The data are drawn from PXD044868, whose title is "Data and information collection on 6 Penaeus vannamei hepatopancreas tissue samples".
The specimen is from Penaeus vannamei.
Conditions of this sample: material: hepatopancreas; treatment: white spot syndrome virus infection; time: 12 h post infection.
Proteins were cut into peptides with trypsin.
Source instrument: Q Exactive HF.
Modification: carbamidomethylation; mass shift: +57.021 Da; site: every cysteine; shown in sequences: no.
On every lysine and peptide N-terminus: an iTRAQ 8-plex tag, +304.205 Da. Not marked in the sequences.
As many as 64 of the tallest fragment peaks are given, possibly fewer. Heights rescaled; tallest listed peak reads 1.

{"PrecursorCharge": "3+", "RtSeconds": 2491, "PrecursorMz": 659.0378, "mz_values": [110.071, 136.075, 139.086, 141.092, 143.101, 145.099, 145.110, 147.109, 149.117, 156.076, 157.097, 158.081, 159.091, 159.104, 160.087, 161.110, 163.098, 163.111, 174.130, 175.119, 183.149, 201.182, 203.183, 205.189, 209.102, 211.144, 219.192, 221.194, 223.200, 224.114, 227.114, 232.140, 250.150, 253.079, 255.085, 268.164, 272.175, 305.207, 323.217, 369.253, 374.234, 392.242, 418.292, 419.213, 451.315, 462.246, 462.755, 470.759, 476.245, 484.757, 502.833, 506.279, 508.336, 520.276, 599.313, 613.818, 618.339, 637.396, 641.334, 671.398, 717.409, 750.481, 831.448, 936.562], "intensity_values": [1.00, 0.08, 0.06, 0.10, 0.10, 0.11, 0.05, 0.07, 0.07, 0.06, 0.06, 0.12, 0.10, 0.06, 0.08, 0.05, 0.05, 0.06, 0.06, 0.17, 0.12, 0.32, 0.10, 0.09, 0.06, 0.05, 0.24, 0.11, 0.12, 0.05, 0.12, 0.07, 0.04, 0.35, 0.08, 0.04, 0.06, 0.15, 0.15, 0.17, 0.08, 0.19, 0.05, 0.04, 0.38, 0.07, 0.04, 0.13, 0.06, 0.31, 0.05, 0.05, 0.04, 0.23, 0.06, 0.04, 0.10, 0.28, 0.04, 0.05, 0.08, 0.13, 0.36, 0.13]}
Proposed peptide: SPEVNHAWLWK, probability 0.99
PTMs: only the fixed ones; Calculated monoisotopic mass: 1974.0937 Da; Precursor mass error: -1.1 ppm; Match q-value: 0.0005; Protein's organism: Penaeus vannamei; Neutral mass: 1974.092 Da
Peak assignments:
m/z 110.07: Imm-H
m/z 159.09: Imm-W
m/z 209.10: internal HA
m/z 392.24: b1
m/z 451.32: y1
m/z 476.25: b6-NH3^2+
m/z 484.76: b6^2+
m/z 520.28: b7^2+
m/z 618.34: b3
m/z 637.40: y2
m/z 717.41: b4
m/z 750.48: y3
m/z 831.45: b5
m/z 936.56: y4